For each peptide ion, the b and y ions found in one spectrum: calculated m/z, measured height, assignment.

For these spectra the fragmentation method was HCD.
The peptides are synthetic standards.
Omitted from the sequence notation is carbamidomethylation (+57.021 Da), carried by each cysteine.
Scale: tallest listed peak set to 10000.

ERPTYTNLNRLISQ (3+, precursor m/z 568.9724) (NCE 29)
147.076:4929 y1
234.108:9482 y2
286.151:978 b2
324.161:111 b5^2
347.193:268 y3
374.685:425 b6^2
422.256:90 y7^2
431.706:259 b7^2
460.277:76 y4
484.251:699 b4
488.248:339 b8^2
545.270:23 b9^2
616.378:574 y5
623.320:3149 b10^2
647.315:1440 b5
679.862:4055 b11^2
710.383:31 y12^2
730.421:3123 y6
736.404:10000 b12^2
748.362:735 b6
779.920:3518 b13^2
788.434:93 y13^2
843.505:973 y7
862.405:1790 b7
957.548:629 y8
975.489:125 b8
1058.595:110 y9
1089.532:54 b9

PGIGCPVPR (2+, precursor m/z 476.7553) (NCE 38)
155.081:10000 b2
175.119:2186 y1
234.650:165 y4^2
268.166:1244 b3
272.172:2510 y2
314.665:202 y5^2
325.187:720 b4
371.240:436 y3
468.293:6851 y4
485.218:637 b5
628.324:1693 y5
681.339:158 b7
685.345:9395 y6
798.429:2949 y7
855.451:8896 y8

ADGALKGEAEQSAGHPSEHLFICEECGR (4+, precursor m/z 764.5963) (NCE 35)
175.119:1523 y1
187.071:2576 b2
232.140:782 y2
244.093:5498 b3
315.130:3770 b4
392.171:2456 y3
405.647:222 y6^2
428.214:1212 b5
462.189:219 y7^2
471.730:310 b10^2
521.214:2983 y4
556.309:549 b6
609.935:226 y15^3
613.330:569 b7
624.954:923 b19^3
643.305:562 b14^2
650.256:2969 y5
660.795:667 y10^2
711.834:803 b15^2
742.373:887 b8
749.366:187 b22^3
760.360:232 b16^2
803.876:323 b17^2
810.287:10000 y6
813.410:861 b9
817.359:2036 y13^2
868.398:2754 b18^2
914.399:569 y15^2
914.418:569 y24^3
923.371:6548 y7
936.927:1342 b19^2
942.453:1132 b10
993.433:728 y17^2
995.447:720 y27^3
1070.439:6577 y8
1183.523:2018 y9
1228.580:300 b13
1250.534:282 y22^2
1285.602:571 b14
1320.582:928 y10
1422.661:268 b15
1536.657:405 y12
1633.710:1360 y13